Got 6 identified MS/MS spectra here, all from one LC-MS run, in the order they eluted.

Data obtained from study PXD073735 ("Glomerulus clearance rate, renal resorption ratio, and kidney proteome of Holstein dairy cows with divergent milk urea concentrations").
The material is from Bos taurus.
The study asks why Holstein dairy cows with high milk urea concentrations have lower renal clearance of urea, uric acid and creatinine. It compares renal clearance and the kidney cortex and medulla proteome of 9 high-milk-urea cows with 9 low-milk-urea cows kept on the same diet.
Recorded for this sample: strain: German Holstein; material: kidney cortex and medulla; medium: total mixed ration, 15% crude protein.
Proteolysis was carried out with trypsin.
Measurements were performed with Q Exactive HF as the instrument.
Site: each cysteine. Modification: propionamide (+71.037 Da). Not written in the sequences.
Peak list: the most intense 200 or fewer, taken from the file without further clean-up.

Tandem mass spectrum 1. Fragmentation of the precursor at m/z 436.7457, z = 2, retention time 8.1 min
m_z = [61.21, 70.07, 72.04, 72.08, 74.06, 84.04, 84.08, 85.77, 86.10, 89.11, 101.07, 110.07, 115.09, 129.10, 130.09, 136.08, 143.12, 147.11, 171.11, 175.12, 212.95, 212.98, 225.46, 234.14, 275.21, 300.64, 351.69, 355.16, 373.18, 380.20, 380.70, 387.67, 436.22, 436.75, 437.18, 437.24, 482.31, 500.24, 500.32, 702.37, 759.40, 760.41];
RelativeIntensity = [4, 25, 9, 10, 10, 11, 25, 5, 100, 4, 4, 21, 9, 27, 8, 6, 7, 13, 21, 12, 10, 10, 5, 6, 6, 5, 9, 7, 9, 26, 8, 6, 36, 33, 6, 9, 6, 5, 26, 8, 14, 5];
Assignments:
70.07 immonium P
84.04 immonium Q-NH3
84.08 immonium K-NH3
86.10 immonium L/I
101.07 immonium Q
129.10 y1-H2O
130.09 y1-NH3
143.12 a2
147.11 y1
171.11 b2
275.21 y2
351.69 y6²⁺
355.16 b4-H2O
380.20 y7²⁺
380.70 y7²⁺ iso1
436.75 precursor²⁺
482.31 y4-H2O
500.32 y4
702.37 y6
759.40 y7
Candidate peptides:
1. LGSDPQKK [0.99]
Chemical formula: C37H65N11O13

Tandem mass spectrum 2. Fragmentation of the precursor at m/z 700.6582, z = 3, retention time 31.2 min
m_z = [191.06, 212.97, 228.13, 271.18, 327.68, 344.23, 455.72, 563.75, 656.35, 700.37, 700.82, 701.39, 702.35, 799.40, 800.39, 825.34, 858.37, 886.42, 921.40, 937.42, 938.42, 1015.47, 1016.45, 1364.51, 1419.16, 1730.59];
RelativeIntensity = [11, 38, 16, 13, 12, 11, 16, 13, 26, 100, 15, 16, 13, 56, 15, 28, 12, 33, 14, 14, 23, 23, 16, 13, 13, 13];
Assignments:
228.13 b2
702.35 y6
799.40 y7
825.34 b8
886.42 y8
921.40 b9-NH3
938.42 b9
1015.47 y9
Candidate peptides:
1. LNSDSHGNIFESPTTSEHK [0.90]
Chemical formula: C88H134N26O34

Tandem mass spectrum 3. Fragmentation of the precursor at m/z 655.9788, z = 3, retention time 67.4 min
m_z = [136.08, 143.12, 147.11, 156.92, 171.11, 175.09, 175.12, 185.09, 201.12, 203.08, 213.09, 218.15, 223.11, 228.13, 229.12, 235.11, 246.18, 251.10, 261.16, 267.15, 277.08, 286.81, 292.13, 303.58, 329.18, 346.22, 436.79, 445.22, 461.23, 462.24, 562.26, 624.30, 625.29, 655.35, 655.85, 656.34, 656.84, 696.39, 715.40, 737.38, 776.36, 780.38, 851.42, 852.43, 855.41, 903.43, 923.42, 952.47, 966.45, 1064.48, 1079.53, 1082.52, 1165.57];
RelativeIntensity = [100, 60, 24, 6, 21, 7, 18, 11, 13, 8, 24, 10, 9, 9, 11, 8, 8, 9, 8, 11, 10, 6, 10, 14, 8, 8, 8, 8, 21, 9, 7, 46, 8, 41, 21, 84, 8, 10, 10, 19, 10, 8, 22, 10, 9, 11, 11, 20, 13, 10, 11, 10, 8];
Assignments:
136.08 immonium Y
143.12 a2
147.11 y1
171.11 b2
201.12 y2-NH3
218.15 y2
223.11 int YS-CO
228.13 int NL
235.11 int SF
251.10 int YS
277.08 int M[+15.9949]E
292.13 int SFG
329.18 y3-NH3
461.23 y4
462.24 y4 iso1
624.30 y5
737.38 y6
851.42 y7
852.43 y7 iso1
952.47 y8
1064.48 y9-NH3
Candidate peptides:
1. GIYSFGLM[+15.9949]ETNLYDQAK [0.99]
Chemical formula: C88H132N20O29S

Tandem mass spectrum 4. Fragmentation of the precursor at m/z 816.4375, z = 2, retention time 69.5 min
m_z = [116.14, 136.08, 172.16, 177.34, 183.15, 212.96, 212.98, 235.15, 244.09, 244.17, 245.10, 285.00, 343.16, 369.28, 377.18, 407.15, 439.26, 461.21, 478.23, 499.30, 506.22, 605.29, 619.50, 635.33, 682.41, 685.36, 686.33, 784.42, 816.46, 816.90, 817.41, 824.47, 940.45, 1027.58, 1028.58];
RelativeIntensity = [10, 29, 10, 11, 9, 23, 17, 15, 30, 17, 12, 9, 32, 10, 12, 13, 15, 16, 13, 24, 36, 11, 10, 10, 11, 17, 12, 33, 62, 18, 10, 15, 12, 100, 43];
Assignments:
136.08 immonium Y
235.15 a2
244.17 y2
343.16 int NEV
377.18 b3
407.15 int YNE
439.26 int PLEV
478.23 a4
506.22 b4
605.29 b5
682.41 y6
685.36 int PTFPLE
1027.58 y9
1028.58 y9 iso1
Candidate peptides:
1. VYNEVPTFPLEVPK [0.90]
Chemical formula: C78H118N16O22

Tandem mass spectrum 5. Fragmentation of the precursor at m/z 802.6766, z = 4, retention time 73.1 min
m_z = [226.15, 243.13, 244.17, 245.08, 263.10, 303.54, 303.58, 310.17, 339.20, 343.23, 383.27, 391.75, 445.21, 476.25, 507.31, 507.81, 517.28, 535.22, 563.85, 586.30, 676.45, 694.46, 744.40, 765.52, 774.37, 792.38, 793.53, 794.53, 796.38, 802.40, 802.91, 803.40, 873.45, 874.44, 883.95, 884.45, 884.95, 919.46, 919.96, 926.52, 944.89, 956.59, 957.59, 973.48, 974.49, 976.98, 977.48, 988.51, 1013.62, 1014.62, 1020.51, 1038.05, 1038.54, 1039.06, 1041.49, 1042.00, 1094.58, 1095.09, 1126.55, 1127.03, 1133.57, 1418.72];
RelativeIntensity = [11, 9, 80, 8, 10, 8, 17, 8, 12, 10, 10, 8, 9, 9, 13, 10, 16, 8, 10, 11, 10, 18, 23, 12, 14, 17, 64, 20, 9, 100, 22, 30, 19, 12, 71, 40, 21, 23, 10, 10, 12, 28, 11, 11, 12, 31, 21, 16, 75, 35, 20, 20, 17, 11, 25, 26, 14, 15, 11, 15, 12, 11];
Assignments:
226.15 y2-H2O
243.13 int LE
244.17 y2
245.08 int ED
343.23 y3
383.27 b3
507.31 b9²⁺
507.81 b9²⁺ iso1
517.28 y4
535.22 int PGGHGE
563.85 b10²⁺
676.45 b6-H2O
694.46 b6
744.40 y6
793.53 b7
794.53 b7 iso1
873.45 y7
883.95 y16²⁺
884.45 y16²⁺ iso1
884.95 y16²⁺ iso2
919.46 y17²⁺
919.96 y17²⁺ iso1
956.59 b8
957.59 b8 iso1
976.98 y18²⁺
977.48 y18²⁺ iso1
988.51 b19²⁺
1013.62 b9
1014.62 b9 iso1
1020.51 y8
1038.05 b20²⁺
1041.49 y19²⁺
1042.00 y19²⁺ iso1
1094.58 b21²⁺
1095.09 b21²⁺ iso1
1126.55 y21²⁺
1418.72 y12
Candidate peptides:
1. IIRPLTVYGLEDAPGGHGEVLFEQVCVPK [0.99]
Chemical formula: C146H231N37O42S

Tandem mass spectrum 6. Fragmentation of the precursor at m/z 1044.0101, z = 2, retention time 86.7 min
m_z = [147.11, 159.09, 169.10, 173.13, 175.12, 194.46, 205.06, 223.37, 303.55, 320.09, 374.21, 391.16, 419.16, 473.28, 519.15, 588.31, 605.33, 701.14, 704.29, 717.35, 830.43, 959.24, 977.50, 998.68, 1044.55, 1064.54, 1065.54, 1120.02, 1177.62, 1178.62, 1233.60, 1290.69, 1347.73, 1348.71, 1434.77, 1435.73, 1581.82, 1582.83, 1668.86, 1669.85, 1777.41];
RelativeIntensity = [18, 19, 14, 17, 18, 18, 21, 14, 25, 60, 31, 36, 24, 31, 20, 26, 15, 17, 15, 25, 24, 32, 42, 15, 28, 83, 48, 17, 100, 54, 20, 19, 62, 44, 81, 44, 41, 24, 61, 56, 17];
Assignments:
175.12 y1
205.06 b2
320.09 b3
374.21 y3
391.16 a4
419.16 b4
473.28 y4
588.31 y5
717.35 y6
830.43 y7
977.50 y8
1064.54 y9
1065.54 y9 iso1
1177.62 y10
1178.62 y10 iso1
1347.73 y12
1434.77 y13
1581.82 y14
1582.83 y14 iso1
1668.86 y15
1669.85 y15 iso1
Candidate peptides:
1. GM[+15.9949]DVSFSGILSFIEDVAQR [0.99]
Chemical formula: C91H143N23O31S